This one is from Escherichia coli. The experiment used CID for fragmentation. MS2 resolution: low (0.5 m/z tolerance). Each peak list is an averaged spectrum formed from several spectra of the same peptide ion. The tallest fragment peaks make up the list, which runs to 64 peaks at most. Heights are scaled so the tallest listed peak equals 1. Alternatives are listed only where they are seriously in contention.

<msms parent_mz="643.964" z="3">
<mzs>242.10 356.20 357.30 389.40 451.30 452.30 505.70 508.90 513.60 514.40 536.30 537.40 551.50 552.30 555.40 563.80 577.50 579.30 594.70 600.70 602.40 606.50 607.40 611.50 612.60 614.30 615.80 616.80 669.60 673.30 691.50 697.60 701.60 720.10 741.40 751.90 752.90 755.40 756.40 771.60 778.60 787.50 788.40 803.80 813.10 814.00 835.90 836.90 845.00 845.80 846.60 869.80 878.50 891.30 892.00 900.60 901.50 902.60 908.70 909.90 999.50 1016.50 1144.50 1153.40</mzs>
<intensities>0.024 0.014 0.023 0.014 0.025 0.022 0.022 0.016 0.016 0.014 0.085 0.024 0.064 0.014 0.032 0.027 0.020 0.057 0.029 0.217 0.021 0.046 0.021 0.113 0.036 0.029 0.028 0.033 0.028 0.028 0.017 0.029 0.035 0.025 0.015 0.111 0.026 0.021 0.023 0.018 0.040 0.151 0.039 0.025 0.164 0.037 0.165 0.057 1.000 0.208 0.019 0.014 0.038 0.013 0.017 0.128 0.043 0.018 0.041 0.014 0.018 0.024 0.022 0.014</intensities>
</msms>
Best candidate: IQDATM[Oxidation]THDDLHFVDR (99%)
Modified residues: oxidation on M6
Elemental formula: C81H124N24O29S
Monoisotopic mass: 1928.8687 Da
From protein: Chromosome partition protein MukF (mukF, P60293)
Position in protein: 236-251
Stretches of unproven order: I1-Q2, M6-T7, F13-D15
Peak annotations:
| m/z | ion |
|---|---|
| 536.30 | y4 |
| 673.30 | y5 |
| 451.30 | y7(2+) |
| 1016.50 | y8 |
| 577.50 | y9(2+) |
| 701.60 | y11(2+) |
| 751.90 | y12(2+) |
| 787.50 | y13(2+) |
| 845.00 | y14(2+) |
| 242.10 | b2 |
| 357.30 | b3 |
| 1144.50 | b10 |
| 878.50 | b15(2+) |
| 835.90 | y14-18(2+) |
| 600.70 | y15-18(3+) or y15-17(3+) |
| 537.40 | y4 M+1 |